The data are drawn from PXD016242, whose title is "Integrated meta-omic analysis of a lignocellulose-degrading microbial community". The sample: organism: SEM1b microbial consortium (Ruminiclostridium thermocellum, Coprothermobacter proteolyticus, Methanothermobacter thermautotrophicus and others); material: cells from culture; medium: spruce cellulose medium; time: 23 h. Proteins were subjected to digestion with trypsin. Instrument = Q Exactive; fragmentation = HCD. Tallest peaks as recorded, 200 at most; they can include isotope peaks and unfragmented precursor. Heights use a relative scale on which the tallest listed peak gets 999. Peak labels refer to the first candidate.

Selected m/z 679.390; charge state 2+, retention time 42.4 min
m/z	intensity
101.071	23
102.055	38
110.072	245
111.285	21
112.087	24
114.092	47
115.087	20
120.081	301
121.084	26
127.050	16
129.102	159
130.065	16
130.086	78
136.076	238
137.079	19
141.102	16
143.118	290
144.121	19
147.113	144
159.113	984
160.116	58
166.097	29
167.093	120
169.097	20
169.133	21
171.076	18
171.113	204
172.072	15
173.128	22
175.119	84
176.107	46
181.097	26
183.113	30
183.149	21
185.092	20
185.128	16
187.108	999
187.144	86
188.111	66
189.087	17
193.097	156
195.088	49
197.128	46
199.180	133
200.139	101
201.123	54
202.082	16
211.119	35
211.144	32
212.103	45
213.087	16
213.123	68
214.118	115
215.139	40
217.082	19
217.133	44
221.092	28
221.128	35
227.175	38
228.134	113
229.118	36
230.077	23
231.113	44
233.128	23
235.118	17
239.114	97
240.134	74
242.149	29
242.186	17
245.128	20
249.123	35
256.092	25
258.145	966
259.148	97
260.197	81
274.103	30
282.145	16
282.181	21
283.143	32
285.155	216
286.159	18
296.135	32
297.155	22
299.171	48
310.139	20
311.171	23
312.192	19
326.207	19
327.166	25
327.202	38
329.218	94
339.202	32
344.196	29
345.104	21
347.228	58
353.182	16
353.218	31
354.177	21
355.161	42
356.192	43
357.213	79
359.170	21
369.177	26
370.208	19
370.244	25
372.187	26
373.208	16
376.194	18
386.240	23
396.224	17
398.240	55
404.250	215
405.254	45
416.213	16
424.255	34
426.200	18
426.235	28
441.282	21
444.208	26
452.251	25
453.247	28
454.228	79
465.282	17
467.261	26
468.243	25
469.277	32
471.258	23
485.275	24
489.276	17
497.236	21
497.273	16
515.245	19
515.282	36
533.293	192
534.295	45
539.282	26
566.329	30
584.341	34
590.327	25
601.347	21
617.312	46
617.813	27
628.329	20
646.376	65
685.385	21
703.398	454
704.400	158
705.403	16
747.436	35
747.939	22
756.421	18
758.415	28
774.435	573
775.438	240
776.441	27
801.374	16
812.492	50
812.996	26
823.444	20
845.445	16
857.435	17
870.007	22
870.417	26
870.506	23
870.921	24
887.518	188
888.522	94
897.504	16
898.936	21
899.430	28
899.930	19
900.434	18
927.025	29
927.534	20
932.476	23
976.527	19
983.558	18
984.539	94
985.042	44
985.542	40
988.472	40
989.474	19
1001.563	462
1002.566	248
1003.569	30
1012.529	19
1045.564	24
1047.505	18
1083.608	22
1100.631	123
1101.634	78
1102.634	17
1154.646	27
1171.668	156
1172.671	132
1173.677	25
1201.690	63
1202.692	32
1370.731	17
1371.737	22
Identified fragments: 147.113 [y1]; 260.197 [y2]; 347.228 [y3]; 404.250 [y4]; 533.293 [y5]; 646.376 [y6]; 703.398 [y7]; 774.435 [y8]; 887.518 [y9]; 1001.563 [y10]; 1100.631 [y11]; 1171.668 [y12]; 187.108 [b2]; 258.145 [b3]; 357.213 [b4]; 471.258 [b5]; 584.341 [b6]; 129.102 [y1-H2O]; 130.086 [y1-NH3]; 242.186 [y2-H2O]; 329.218 [y3-H2O]; 386.240 [y4-H2O]; 515.282 [y5-H2O]; 685.385 [y7-H2O]; 756.421 [y8-H2O]; 983.558 [y10-H2O]; 984.539 [y10-NH3]; 1083.608 [y11-NH3]; 1154.646 [y12-NH3]; 169.097 [b2-H2O]; 240.134 [b3-H2O]; 339.202 [b4-H2O]; 453.247 [b5-H2O]; 454.228 [b5-NH3]; 566.329 [b6-H2O]; 159.113 [a2]; 143.118 [VA-CO internal]; 171.113 [VA internal]; 173.128 [SL-CO internal]; 183.113 [SL-H2O internal]; 185.128 [LA internal]; 200.139 [NL-CO internal]; 201.123 [SL internal]; 214.118 [VN internal]; 228.134 [NL internal]; 242.149 [LAG internal]; 256.092 [EGS-H2O internal]; 274.103 [EGS internal]; 285.155 [AVN internal]; 299.171 [NLA internal]; 327.202 [VNL internal]; 356.192 [NLAG internal]; 398.240 [AVNL internal]; 102.055 [immonium E]; 144.121 [VA-CO internal 13C]; 160.116 [a2 13C]; 188.111 [b2 13C]; 259.148 [b3 13C]; 286.159 [AVN internal 13C]; 405.254 [y4 13C]; 534.295 [y5 13C]; 704.400 [y7 13C]; 705.403 [y7 13C2]; 775.438 [y8 13C]; 776.441 [y8 13C2]; 888.522 [y9 13C]; 985.542 [y10-NH3 13C]; 1002.566 [y10 13C]; 1003.569 [y10 13C2]; 1101.634 [y11 13C]; 1102.634 [y11 13C2]; 1172.671 [y12 13C]; 1173.677 [y12 13C2]
Suggested sequence: SVAVNLAGIEGSLK
Posterior probability: 99%
Modified residues: none
Molecular formula: C59H104N16O20
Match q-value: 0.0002
Protein: Methyl-coenzyme M reductase II subunit beta (mrtB, P21111)
Protein positions: 45-58
Taxon: Methanothermobacter thermautotrophicus
Precursor neutral mass: 1356.765 Da
Residues whose order the peaks leave open: S1-V2